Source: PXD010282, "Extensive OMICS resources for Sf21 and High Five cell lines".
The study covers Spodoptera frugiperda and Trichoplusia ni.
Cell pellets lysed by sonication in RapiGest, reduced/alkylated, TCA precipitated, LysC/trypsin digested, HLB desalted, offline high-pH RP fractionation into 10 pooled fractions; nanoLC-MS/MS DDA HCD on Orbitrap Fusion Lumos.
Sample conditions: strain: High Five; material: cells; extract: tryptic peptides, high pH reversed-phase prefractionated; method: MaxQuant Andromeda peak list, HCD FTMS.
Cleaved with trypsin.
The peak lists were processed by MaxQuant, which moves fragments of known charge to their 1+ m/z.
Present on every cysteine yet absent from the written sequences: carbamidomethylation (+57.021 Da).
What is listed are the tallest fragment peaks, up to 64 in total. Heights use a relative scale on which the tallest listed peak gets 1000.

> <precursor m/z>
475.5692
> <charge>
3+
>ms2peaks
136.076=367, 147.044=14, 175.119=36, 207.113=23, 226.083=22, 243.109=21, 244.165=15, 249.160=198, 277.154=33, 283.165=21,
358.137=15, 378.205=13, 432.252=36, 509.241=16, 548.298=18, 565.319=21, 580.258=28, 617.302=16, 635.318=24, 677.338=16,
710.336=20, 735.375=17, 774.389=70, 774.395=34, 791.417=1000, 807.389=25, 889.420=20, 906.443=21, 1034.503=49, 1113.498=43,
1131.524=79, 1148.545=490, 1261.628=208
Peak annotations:
y(1): 175.12
y(4): 565.32
y(4)^2+: 283.17
y(6): 791.42
y(7): 906.44
y(8): 1034.50
y(9): 1148.55
y(10): 1261.63
b(2): 277.15
y(4)-NH3: 548.30
y(5)-NH3: 677.34
y(6)-NH3: 774.39
y(7)-NH3: 889.42
y(8)-NH3^2+: 509.24
y(9)-NH3: 1131.52
a(2): 249.16
NQ internal: 243.11
NQD internal: 358.14
PEFSR internal: 617.30
Y immonium: 136.08
Plausible peptides: {"YLNQDPEFSRR": "99%"}
PTMs: none | Formula: C62H93N19O20 | Matched intensity: 90% | Cleavages seen: 7 of 10 | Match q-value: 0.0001 | Order not fixed by the main ion series: P6-E7, F8-R10